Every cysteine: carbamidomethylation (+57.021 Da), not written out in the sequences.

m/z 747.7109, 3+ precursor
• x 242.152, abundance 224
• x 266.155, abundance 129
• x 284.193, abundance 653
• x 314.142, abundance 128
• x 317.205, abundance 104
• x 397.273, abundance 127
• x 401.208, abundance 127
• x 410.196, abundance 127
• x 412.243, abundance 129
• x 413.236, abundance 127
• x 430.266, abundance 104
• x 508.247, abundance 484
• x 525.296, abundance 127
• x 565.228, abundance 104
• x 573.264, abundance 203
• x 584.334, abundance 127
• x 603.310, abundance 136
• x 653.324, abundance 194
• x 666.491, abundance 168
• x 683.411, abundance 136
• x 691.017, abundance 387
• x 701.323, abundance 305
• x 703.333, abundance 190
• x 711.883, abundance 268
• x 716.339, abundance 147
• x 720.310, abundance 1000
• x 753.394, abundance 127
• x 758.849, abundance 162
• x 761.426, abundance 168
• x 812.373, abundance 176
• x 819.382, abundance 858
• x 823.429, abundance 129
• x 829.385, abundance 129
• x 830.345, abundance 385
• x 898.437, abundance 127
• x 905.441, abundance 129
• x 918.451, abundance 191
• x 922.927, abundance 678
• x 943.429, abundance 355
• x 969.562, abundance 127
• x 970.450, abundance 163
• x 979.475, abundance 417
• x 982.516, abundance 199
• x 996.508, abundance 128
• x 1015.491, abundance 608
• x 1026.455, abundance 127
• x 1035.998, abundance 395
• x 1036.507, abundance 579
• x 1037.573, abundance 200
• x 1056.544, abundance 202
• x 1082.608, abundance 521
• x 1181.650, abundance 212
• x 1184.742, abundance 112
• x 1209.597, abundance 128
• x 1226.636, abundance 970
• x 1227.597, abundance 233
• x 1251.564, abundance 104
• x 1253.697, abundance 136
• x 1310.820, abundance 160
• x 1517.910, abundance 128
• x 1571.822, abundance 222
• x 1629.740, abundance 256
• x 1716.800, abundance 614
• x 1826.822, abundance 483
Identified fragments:
242.152  internal IQ
284.193  b(3)
397.273  b(4)
410.196  y(6)²⁺
508.247  y(8)²⁺
573.264  y(4)
653.324  b(12)-H2O²⁺
691.017  y(17)³⁺
711.883  b(13)²⁺
720.310  y(5)
758.849  y(12)²⁺
761.426  b(14)²⁺
819.382  y(6)
918.451  y(7)
922.927  y(15)²⁺
970.450  b(17)-H2O²⁺
979.475  b(17)²⁺
1015.491  y(8)
1035.998  y(17)²⁺
1036.507  y(17)²⁺ iso1
1209.597  b(11)-NH3
1226.636  b(11)
1629.740  y(13)
1716.800  y(14)
1826.822  y(15)-H2O
Candidate peptides:
1) GLLIQSIRDDDPVVFCEHK | confident
Molecular formula: C98H157N27O31S; Calculated monoisotopic mass: 2240.1260 Da; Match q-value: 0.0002; Precursor neutral mass: 2240.111 Da

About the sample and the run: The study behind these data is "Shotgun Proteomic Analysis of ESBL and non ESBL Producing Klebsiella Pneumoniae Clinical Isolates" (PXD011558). Sample: Klebsiella pneumoniae subsp. pneumoniae KP5-1. Proteolytic enzyme: trypsin. Analysis was carried out on TripleTOF 5600.